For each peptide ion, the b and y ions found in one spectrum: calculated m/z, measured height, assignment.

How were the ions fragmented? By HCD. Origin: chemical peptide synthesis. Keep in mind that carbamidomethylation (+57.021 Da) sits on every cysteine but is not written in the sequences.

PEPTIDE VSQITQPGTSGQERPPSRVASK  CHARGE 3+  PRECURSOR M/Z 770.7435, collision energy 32
[187.108,10] <b2>, [315.166,80] <b3>, [428.250,40] <b4>, [499.299,10] <y9 2+>, [529.298,10] <b5>
[699.876,20] <y13 2+>, [750.400,10] <y14 2+>, [778.911,40] <y15 2+>, [827.437,999] <y16 2+>, [841.489,50] <y8>
[891.466,170] <y17 2+>, [941.990,519] <y18 2+>, [997.590,10] <y9>, [998.532,200] <y19 2+>, [1062.561,40] <y20 2+>
[1106.078,30] <y21 2+>

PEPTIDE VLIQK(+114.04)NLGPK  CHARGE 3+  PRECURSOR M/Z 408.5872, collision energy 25
[147.113,30] <y1>, [213.160,370] <b2>, [244.166,110] <y2>, [301.187,320] <y3>, [326.244,30] <b3>
[385.730,50] <y6 2+>, [414.271,100] <y4>, [449.759,230] <y7 2+>, [454.302,10] <b4>, [506.301,999] <y8 2+>
[528.314,190] <y5>, [562.843,360] <y9 2+>, [696.440,20] <b5>, [770.452,400] <y6>, [898.510,250] <y7>

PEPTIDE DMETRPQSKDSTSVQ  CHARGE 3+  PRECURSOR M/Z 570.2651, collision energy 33
[147.076,999] <y1>, [246.145,100] <y2>, [247.075,150] <b2>, [376.117,40] <b3>, [521.257,10] <y5>
[537.256,10] <b9 2+>, [538.765,10] <y10 2+>, [594.769,50] <b10 2+>, [616.815,20] <y11 2+>, [633.266,130] <b5>
[638.285,40] <b11 2+>, [667.339,110] <y12 2+>, [688.809,10] <b12 2+>, [731.860,220] <y13 2+>, [858.377,60] <b7>
[945.409,30] <b8>, [1188.531,30] <b10>

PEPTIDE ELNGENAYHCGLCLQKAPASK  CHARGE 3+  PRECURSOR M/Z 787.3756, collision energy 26
[147.113,92] <y1>, [234.145,166] <y2>, [243.134,333] <b2>, [305.182,19] <y3>, [357.177,74] <b3>
[402.235,666] <y4>, [414.198,37] <b4>, [421.758,37] <y8 2+>, [473.272,296] <y5>, [501.774,92] <y9 2+>
[543.241,37] <b5>, [558.316,19] <y10 2+>, [586.826,19] <y11 2+>, [601.367,222] <y6>, [657.284,37] <b6>
[666.842,148] <y12 2+>, [728.321,37] <b7>, [729.425,166] <y7>, [735.371,351] <y13 2+>, [816.903,370] <y14 2+>
[842.509,148] <y8>, [852.421,259] <y15 2+>, [909.443,611] <y16 2+>, [944.427,19] <b16 2+>, [973.964,204] <y17 2+>
[979.946,55] <b17 2+>, [1002.475,555] <y18 2+>, [1059.496,999] <y19 2+>, [1063.991,37] <b19 2+>, [1107.507,37] <b20 2+>
[1172.646,55] <y11>, [1332.676,55] <y12>, [1358.579,37] <b12>, [1469.735,37] <y13>, [1518.610,19] <b13>

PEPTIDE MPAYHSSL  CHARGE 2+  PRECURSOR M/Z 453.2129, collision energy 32
[110.071,559] <immonium H>, [132.102,210] <y1>, [219.134,230] <y2>, [229.101,40] <b2>, [300.138,80] <b3>
[300.634,30] <b5 2+>, [306.166,80] <y3>, [387.693,999] <y7 2+>, [443.225,639] <y4>, [600.260,40] <b5>
[606.288,230] <y5>, [677.325,460] <y6>, [774.378,939] <y7>

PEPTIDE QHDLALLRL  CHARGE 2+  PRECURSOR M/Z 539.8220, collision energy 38
[132.102,20] <y1>, [266.125,81] <b2>, [288.203,182] <y2>, [381.152,50] <b3>, [401.287,262] <y3>
[474.275,363] <b8 2+>, [475.793,172] <y8 2+>, [514.371,303] <y4>, [585.408,908] <y5>, [698.492,686] <y6>
[813.519,999] <y7>, [950.578,40] <y8>

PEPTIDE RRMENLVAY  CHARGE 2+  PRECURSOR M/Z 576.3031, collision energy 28
[182.081,849] <y1>, [253.118,300] <y2>, [287.150,90] <b4 2+>, [313.210,30] <b2>, [344.171,160] <b5 2+>
[400.713,380] <b6 2+>, [444.250,30] <b3>, [450.248,999] <b7 2+>, [485.766,959] <b8 2+>, [573.293,90] <b4>
[800.420,60] <b6>, [899.488,90] <b7>, [970.525,30] <b8>, [995.498,20] <y8>

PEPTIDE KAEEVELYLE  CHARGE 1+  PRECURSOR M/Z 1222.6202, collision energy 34
[148.060,30] <y1>, [200.139,140] <b2>, [261.145,90] <y2>, [329.182,290] <b3>, [424.208,20] <y3>
[458.225,400] <b4>, [557.293,729] <b5>, [686.336,829] <b6>, [799.420,999] <b7>, [962.483,809] <b8>
[1075.567,300] <b9>

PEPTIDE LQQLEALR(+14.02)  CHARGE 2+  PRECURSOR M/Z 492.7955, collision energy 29
[189.135,130] <y1>, [242.150,420] <b2>, [302.219,50] <y2>, [308.195,20] <y5 2+>, [370.208,100] <b3>
[372.224,10] <y6 2+>, [373.256,150] <y3>, [436.253,30] <y7 2+>, [483.293,10] <b4>, [502.298,270] <y4>
[615.382,380] <y5>, [743.441,999] <y6>, [871.500,40] <y7>

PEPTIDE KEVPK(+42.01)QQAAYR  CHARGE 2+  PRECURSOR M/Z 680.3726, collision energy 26
[175.119,30] <y1>, [258.145,40] <b2>, [357.213,380] <b3>, [409.219,20] <y3>, [480.257,30] <y4>
[502.270,360] <y8 2+>, [551.804,180] <y9 2+>, [608.315,30] <y5>, [616.325,10] <y10 2+>, [624.372,10] <b5>
[736.374,50] <y6>, [906.479,20] <y7>, [1003.532,999] <y8>, [1102.600,180] <y9>, [1185.626,20] <b10>
[1231.643,120] <y10>